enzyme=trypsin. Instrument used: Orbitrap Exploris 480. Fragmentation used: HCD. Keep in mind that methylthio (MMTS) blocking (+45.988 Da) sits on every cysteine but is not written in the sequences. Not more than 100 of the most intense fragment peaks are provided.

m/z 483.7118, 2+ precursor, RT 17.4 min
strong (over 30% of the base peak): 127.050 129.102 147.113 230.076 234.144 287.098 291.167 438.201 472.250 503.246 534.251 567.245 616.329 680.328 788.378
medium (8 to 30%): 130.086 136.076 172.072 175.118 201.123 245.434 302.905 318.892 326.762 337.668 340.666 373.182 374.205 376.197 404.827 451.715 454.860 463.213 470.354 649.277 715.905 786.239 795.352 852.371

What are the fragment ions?
147.11 = y1, 234.14 = y2, 291.17 = y3, 438.20 = y4, 567.25 = y5, 680.33 = y6, 340.67 = y6++, 795.35 = y7, 852.37 = y8, 172.07 = b3, 287.10 = b4, 129.10 = y1-H2O, 130.09 = y1-NH3, 374.21 = y4-CH4SO, 503.25 = y5-CH4SO, 616.33 = y6-CH4SO, 788.38 = y8-CH4SO, 451.72 = prec-CH4SO++, 230.08 = int GGD

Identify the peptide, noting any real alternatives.
GGGDLEM(+15.99)GSK, 0.99

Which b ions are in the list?
b3 and b4.

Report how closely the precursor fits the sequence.
Calc. m/z 483.7135, error -3.5 ppm.